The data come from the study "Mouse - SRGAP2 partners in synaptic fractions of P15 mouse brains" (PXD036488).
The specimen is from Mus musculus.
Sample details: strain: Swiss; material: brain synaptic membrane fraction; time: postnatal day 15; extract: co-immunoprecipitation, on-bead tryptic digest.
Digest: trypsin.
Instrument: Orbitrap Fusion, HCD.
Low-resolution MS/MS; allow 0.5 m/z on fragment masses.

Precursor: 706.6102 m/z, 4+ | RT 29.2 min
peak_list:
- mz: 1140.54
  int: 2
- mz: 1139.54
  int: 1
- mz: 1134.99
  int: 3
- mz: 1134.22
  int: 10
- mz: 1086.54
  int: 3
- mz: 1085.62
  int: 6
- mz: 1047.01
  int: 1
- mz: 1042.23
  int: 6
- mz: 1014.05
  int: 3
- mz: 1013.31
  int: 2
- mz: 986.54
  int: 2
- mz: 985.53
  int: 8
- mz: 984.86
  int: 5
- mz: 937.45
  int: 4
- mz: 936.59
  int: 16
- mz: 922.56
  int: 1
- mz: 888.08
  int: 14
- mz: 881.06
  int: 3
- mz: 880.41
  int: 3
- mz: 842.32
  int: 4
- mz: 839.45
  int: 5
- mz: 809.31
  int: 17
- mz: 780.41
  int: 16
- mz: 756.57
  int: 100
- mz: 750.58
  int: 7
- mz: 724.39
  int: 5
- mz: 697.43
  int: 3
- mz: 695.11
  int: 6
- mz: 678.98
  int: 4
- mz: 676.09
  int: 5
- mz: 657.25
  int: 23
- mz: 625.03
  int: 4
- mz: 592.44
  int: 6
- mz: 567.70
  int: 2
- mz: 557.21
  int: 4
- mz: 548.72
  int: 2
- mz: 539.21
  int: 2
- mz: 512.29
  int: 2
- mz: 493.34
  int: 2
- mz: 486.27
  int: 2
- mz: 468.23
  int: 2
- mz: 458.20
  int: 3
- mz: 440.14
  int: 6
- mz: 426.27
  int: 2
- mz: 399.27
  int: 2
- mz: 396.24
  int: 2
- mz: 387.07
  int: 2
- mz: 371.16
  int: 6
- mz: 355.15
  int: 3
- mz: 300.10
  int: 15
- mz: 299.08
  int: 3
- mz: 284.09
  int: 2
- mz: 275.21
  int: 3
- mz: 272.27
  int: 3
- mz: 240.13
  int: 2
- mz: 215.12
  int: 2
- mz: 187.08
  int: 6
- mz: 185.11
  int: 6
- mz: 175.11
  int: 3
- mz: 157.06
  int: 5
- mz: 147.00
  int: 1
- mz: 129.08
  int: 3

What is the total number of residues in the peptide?
It has 29 residues.

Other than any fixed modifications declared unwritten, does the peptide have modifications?
The answer is no.

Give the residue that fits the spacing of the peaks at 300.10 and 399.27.
For a gap of 99.17, the match is valine (V), with residue mass 99.07.

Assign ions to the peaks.
175.11 y1, 185.11 b2, 272.27 a3, 300.10 b3, 399.27 b4, 440.14 y4-H2O, 458.20 y4, 486.27 b5, 557.21 b6, 657.25 y19³⁺, 678.98 y13²⁺, 756.57 y23³⁺, 780.41 b9-H2O or y24³⁺, 809.31 y25³⁺, 839.45 y16²⁺, 888.08 y17²⁺, 936.59 y18²⁺ or b20²⁺, 1042.23 y21²⁺, 1085.62 y22²⁺, 1134.22 y23²⁺

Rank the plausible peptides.
LADVSAPSGGPPPPHSPYSGPPSRGSPVR, probability 99%